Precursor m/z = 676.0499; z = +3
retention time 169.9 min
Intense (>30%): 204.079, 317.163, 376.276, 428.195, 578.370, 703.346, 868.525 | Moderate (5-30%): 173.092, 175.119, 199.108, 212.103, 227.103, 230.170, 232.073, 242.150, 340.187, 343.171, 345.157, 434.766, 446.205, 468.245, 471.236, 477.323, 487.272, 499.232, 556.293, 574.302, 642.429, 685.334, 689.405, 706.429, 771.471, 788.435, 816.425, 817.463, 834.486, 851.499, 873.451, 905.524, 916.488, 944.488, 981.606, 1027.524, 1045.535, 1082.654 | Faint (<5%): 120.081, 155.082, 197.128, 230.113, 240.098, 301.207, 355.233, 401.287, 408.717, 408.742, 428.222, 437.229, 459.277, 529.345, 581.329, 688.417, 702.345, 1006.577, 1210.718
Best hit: (tmt)-AGESELGATLPELQLLR
Assignment confidence: confident
Mods: a TMT 6/10/11-plex tag on the N-terminus
Molecular formula: C86[13C]4H153N22[15N]O29
Monoisotopic mass: 2025.1309 Da
Share of listed intensity explained: 58%
Bonds covered: 14 of 16
Precursor neutral mass: 2025.128 Da
Residues the ladder does not order: G2-E3
Peak assignments: 175.12 = y1 | 401.29 = y3 | 529.35 = y4 | 642.43 = y5 | 771.47 = y6 | 868.53 = y7 | 434.77 = y7^2+ | 981.61 = y8 | 1082.65 = y9 | 1210.72 = y11 | 301.21 = b1 | 487.27 = b3 | 574.30 = b4 | 703.35 = b5 | 816.43 = b6 | 873.45 = b7 | 944.49 = b8 | 1045.54 = b9 | 851.50 = y7-17 | 556.29 = b4-18 | 685.33 = b5-18 | 1027.52 = b9-18 | 459.28 = a3 | 788.44 = a6 | 916.49 = a8 | 155.08 = int AT-18 | 173.09 = int AT | 199.11 = int PE-28 | 212.10 = int GAT-18 | 227.10 = int PE | 230.11 = int GAT | 242.15 = int LQ | 340.19 = int LPE | 355.23 = int LQL | 468.25 = int PELQ | 581.33 = int PELQL | 230.17 = tag ion

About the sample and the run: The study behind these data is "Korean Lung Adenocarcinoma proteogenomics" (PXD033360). This sample is of Homo sapiens origin. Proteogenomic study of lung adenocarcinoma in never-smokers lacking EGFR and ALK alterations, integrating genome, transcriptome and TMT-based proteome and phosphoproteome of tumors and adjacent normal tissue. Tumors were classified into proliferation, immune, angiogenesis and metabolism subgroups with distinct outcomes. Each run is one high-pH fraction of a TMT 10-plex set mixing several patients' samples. Experimental condition: material: lung tissue; clinical group: never-smoker lung adenocarcinoma without EGFR or ALK alteration; extract: tryptic peptides, high-pH reversed-phase fraction, global proteome; fraction: 11. Peptides were generated by digestion with trypsin. Peptides were fragmented with HCD and the spectra were recorded on Q Exactive.